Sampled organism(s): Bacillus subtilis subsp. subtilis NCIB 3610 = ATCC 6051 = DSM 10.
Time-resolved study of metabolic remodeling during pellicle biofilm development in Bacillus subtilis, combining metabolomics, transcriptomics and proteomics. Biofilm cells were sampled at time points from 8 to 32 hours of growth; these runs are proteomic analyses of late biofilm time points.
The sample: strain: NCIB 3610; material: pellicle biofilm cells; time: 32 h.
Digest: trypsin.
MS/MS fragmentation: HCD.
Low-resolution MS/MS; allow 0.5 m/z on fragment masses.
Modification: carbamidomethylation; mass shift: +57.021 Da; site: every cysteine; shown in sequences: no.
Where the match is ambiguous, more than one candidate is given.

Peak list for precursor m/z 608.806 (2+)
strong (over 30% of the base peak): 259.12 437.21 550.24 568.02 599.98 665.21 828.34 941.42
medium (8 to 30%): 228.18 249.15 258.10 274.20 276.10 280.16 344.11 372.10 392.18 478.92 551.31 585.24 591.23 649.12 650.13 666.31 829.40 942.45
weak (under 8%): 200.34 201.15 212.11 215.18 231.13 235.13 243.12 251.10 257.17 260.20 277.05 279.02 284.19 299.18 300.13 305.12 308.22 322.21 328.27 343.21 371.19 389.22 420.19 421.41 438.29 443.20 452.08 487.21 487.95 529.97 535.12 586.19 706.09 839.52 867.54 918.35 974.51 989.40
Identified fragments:
y2-NH3 257.17
b2-H2O 258.10
y2 274.20
b2 276.10
b3-H2O 371.19
b3-NH3 372.10
b3 389.22
y3-NH3 420.19
y3 437.21
y3 isotope 438.29
b4-NH3 535.12
y4 550.24
y4 isotope 551.31
prec-H2O++ 599.98
b5-H2O 649.12
y5 665.21
y5 isotope 666.31
y6 828.34
y6 isotope 829.40
y7 941.42
y7 isotope 942.45
Rank 1: QM(+15.99)IYDIYVR
Certainty: confident, 99%
Modified residues: oxidation on M2
Monoisotopic mass: 1215.5958 Da
Intensity explained: 59%
Bonds covered: 6 of 8
Source protein: HTH-type transcriptional regulator PchR (pchR, P40762)
Protein's organism: Bacillus subtilis
Neutral mass: 1215.597 Da
Residues whose order the peaks leave open: Q1-M2, V8-R9